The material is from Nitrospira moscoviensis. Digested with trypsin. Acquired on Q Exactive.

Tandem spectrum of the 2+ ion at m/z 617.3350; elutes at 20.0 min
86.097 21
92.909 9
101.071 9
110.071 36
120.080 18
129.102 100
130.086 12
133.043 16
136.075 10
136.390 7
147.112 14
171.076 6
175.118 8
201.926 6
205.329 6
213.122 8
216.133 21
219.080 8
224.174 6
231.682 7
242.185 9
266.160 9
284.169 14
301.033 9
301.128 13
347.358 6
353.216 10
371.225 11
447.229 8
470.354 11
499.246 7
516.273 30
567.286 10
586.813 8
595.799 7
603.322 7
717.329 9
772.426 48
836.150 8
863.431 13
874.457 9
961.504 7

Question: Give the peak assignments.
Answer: 86.10: Imm-L/I; 110.07: Imm-H; 129.10: y1-18; 130.09: y1-17; 136.08: Imm-Y; 147.11: y1; 224.17: b2-18; 242.19: b2; 266.16: y2-18; 284.17: y2; 353.22: b3-18; 371.23: b3; 447.23: y3; 603.32: y5; 717.33: internal PYGVYH; 863.43: y7

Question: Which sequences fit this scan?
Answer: KLEPYGVYHK
Match confidence: 99%

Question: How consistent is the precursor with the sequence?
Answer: From the calculated m/z, 617.3350, an error of +0.1 ppm follows.